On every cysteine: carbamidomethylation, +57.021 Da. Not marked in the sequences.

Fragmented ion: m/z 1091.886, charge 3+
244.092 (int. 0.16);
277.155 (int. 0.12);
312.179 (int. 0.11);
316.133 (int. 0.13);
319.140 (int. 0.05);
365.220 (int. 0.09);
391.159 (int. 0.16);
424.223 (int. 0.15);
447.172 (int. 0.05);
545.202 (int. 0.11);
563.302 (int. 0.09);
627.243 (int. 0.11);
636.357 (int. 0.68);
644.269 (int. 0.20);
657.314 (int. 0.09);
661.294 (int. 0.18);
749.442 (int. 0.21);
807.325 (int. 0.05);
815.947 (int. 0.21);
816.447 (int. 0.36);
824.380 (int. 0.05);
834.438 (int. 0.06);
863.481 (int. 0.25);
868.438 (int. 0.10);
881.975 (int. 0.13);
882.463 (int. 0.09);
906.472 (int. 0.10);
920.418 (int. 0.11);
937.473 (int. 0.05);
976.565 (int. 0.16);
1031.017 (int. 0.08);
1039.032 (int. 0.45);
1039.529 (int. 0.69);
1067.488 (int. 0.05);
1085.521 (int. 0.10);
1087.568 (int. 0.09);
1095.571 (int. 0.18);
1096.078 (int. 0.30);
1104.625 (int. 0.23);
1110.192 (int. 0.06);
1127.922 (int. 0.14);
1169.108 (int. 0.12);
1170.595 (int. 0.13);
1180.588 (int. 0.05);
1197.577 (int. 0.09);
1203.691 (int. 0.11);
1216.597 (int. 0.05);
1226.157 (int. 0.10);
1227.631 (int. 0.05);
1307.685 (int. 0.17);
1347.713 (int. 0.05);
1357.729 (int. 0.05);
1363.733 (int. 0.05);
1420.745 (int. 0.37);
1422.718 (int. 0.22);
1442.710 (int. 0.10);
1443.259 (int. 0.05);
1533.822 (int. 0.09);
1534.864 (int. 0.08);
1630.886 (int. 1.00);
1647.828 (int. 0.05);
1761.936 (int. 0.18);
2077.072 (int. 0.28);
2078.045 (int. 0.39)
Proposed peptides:
* NEFGNVYLFLPSMMPIGCVQLNLPNLHR 99%
Modifications: only the fixed ones
Backbone bonds with an ion: 18 of 27
Protein's organism: Homo sapiens
Neutral mass: 3272.636 Da
Order not shown by the fragments: N1-E2, G4-V6, Y7-L8, P11-M13, P24-L26, H27-R28
Peak annotations: 312.179 (y2) | 636.357 (y5) | 749.442 (y6) | 863.481 (y7) | 976.565 (y8) | 1104.625 (y9) | 1203.691 (y10) | 1363.733 (y11) | 1420.745 (y12) | 1533.822 (y13) | 1630.886 (y14) | 815.947 (y14^2) | 1761.936 (y15) | 2077.072 (y18) | 1039.032 (y18^2) | 1095.571 (y19^2) | 1169.108 (y20^2) | 244.092 (b2) | 391.159 (b3) | 661.294 (b6) | 1197.577 (b10) | 1347.713 (y23-H2O^2) | 545.202 (b5-NH3) | 644.269 (b6-NH3) | 807.325 (b7-NH3) | 920.418 (b8-NH3) | 1067.488 (b9-NH3) | 277.155 (YL internal) | 316.133 (PSM internal) | 319.140 (FGN internal) | 424.223 (YLF internal) | 447.172 (PSMM internal) | 657.314 (PSMMPI internal) | 816.447 (y14^2 M+1) | 1039.529 (y18^2 M+1) | 1096.078 (y19^2 M+1)

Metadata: The sample is from Homo sapiens. Conditions of this sample: strain: U2OS; treatment: hydroxyurea; time: 24 h; extract: His10-SUMO-2 conjugate purification (denaturing). The enzyme used for digestion was trypsin. Acquired with HCD fragmentation.